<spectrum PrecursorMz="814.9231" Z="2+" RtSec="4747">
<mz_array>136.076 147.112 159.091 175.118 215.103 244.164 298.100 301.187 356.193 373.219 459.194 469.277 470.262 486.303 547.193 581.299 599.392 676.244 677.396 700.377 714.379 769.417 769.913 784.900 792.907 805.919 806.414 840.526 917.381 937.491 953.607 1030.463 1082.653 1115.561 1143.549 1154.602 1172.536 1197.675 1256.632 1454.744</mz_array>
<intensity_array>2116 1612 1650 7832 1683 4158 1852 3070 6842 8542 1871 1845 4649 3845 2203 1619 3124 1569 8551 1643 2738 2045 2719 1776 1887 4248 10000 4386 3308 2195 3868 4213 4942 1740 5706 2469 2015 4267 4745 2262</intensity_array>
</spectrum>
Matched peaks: 175.118 y1, 373.219 y3, 486.303 y4, 599.392 y5, 840.526 y7, 953.607 y8, 1082.653 y9, 1197.675 y10, 677.396 y11++, 547.193 b4, 676.244 b5, 917.381 b7, 459.194 b7++, 1030.463 b8, 1143.549 b9, 1256.632 b10, 1454.744 b12, 356.193 y3-NH3, 469.277 y4-NH3, 805.919 prec-H2O++, 806.414 prec-NH3++
Interpretation: C[+57.0215]DRDEIQLILPTR
Confidence: 0.99
PTMs: carbamidomethylation on C1
Chemical formula: C68H117N21O23S
Calculated monoisotopic mass: 1627.8352 Da
Precursor mass error: -2.2 ppm
Explained intensity: 69%
Cleavages seen: 10 of 12
Protein match: Rod cGMP-specific 3',5'-cyclic phosphodiesterase subunit beta (PDE6B, P35913)
Species: Homo sapiens

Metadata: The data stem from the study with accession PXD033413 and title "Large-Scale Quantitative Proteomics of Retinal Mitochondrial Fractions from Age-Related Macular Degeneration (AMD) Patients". Species sampled: Homo sapiens. Recorded for this sample: material: retinal pigment epithelium, organelle-enriched fraction; clinical group: no AMD (Minnesota Grading System stage 1). Peptides were generated by digestion with trypsin. Note that the instrument was Orbitrap Fusion Lumos.